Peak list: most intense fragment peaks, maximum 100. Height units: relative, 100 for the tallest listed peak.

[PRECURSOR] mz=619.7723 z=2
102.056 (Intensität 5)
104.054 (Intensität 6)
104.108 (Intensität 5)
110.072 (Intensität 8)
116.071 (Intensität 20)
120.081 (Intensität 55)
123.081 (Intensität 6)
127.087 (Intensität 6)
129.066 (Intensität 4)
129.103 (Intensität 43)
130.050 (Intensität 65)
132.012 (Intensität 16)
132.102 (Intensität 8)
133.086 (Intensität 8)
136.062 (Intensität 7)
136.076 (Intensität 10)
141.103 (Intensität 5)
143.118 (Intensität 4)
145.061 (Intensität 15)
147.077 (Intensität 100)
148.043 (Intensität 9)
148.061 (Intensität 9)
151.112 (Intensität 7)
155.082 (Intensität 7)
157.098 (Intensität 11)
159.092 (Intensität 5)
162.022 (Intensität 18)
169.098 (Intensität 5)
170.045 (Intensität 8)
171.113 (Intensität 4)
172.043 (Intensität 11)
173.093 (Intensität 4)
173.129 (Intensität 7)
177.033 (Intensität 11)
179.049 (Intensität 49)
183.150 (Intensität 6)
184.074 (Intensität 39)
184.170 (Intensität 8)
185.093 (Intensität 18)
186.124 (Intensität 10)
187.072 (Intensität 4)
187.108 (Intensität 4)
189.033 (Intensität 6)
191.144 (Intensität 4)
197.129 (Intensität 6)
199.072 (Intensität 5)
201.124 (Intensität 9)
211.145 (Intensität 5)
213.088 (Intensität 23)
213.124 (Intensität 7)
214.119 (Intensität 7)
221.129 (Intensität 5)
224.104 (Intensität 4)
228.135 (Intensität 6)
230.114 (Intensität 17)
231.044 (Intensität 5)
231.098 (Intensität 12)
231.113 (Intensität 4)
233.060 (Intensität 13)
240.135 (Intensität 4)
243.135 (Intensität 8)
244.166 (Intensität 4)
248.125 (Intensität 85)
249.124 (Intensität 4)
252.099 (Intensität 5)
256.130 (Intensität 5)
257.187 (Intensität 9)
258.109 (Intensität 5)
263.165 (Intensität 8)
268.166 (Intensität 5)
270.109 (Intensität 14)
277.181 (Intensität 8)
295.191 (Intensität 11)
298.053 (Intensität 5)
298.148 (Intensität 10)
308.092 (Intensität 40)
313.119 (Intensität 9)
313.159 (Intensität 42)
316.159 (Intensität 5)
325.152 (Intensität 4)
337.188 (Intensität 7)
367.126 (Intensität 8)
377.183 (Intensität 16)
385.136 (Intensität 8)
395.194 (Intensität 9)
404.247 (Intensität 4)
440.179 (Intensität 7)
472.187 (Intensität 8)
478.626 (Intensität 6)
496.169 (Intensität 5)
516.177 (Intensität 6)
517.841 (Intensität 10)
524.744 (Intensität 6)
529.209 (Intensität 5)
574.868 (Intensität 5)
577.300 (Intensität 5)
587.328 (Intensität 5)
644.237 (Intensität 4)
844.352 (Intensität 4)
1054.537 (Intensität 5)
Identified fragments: 147.077 [y1], 248.125 [y2], 395.194 [y3], 270.109 [b3], 385.136 [b4], 516.177 [b5], 644.237 [b6], 844.352 [b8], 129.066 [y1-H2O], 130.050 [y1-NH3], 230.114 [y2-H2O], 231.098 [y2-NH3], 377.183 [y3-H2O], 577.300 [y5-H2O], 252.099 [b3-H2O], 367.126 [b4-H2O], 145.061 [a2], 472.187 [internal PDMQ], 104.054 [Imm-M], 120.081 [Imm-F]
Ranked matches:
1. DGPDMQSLFTQ | 98%
Formula: C52H79N13O20S; Matched intensity: 37%; Backbone bonds with an ion: 7 of 10; Measured neutral mass: 1237.530 Da; Order taken from the database: D1-P3, S7-L8

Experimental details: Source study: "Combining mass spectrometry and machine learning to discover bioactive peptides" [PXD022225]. This sample is of Mus musculus origin. There was no protease digestion in this experiment. Precursors were fragmented using HCD.